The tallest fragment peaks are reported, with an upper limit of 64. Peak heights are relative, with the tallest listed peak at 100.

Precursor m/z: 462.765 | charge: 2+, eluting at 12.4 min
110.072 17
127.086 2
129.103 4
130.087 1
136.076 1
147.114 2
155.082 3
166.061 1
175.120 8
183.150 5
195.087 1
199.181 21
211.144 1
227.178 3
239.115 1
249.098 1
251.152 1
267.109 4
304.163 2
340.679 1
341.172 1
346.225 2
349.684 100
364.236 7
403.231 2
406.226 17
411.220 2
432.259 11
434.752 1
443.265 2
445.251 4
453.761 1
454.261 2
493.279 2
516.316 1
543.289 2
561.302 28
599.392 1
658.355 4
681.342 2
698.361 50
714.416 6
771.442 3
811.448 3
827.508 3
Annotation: y_5(2+) 349.68, y_5 698.36, y_4 561.30, a_2 199.18, H immonium 110.07, y_6(2+) 406.23, y_3 432.26, y_1 175.12, b_3 364.24, internal-HE 267.11, y_6 811.45, b_2 227.18, b_3-H2O 346.23, y_2 304.16, y_4-H2O 543.29, b_4 493.28, y_5-NH3(2+) 341.17, internal-LH 251.15, y_5-H2O(2+) 340.68, internal-HE-H2O 249.10, parent-H2O(2+) 453.76, internal-HE-CO 239.12
Putative peptide: LLHEKER
Confidence: 0.90
Mods: none
Molecular formula: C40H69N13O12
Theoretical neutral mass: 923.5189 Da
Share of listed intensity explained: 84%
Protein match: Small ribosomal subunit protein uS2 (rpsB, A0A6N7IQY3)
Order taken from the database: none

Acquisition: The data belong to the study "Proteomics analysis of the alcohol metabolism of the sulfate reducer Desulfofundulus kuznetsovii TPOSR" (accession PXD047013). The sample is from Desulfofundulus sp. TPOSR. Sample conditions: strain: TPOSR (DSM 110707); genome: GCF_011393055.1; material: cells; treatment: lactate (20 mM) as electron donor; time: mid-exponential phase. Enzyme: trypsin. Tandem mass spectra were obtained on Orbitrap Exploris 480 by means of HCD fragmentation.